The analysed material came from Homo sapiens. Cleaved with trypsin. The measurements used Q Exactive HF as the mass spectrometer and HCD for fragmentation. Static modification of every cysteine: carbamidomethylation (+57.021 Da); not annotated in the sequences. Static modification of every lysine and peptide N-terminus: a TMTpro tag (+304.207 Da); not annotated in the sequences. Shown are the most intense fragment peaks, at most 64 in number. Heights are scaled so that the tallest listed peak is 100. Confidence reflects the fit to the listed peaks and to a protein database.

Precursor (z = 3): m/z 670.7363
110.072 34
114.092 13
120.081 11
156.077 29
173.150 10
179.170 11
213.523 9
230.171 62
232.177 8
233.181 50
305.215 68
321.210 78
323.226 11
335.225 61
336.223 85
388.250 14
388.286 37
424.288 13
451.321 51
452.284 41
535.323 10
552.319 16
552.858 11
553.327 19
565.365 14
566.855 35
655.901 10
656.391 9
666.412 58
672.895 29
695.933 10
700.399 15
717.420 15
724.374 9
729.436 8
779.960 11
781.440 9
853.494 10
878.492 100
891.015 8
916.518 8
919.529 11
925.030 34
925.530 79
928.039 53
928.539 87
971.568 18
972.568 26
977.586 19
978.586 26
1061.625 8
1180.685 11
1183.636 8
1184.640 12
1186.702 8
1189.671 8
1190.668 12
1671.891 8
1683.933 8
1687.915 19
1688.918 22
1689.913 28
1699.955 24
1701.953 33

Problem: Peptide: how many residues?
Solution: Residue count: 9.

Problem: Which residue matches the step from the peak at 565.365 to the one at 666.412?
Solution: The observed gap, 101.047, agrees with the residue mass of threonine (T), 101.048.

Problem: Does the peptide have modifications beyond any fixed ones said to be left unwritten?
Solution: No reportable modification.

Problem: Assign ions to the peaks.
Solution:
* 451.321 = y1 +K
* 565.365 = y2 +N
* 666.412 = y3 +T
* 781.440 = y4 +D
* 878.492 = y5 +P
* 655.901 = y6++ +K
* 729.436 = y7++ +F
* 779.960 = y8++ +T
* 452.284 = b1 +F
* 553.327 = b2 +T
* 700.399 = b3 +F
* 566.855 = b4++ +K
* 672.895 = b6++ +PD
* 535.323 = b2-H2O
* 424.288 = a1
* 120.081 = imm. F
* 305.215 = whole tag

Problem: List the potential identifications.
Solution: FTFKPDTNK
Certainty: very high, 99%

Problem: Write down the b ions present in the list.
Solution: b1, b2, b3, b4 and b6.

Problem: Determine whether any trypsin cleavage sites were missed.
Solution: Zero missed sites.

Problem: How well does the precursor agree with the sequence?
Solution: The calculated value is m/z 670.7329, and the resulting error is +5.1 ppm.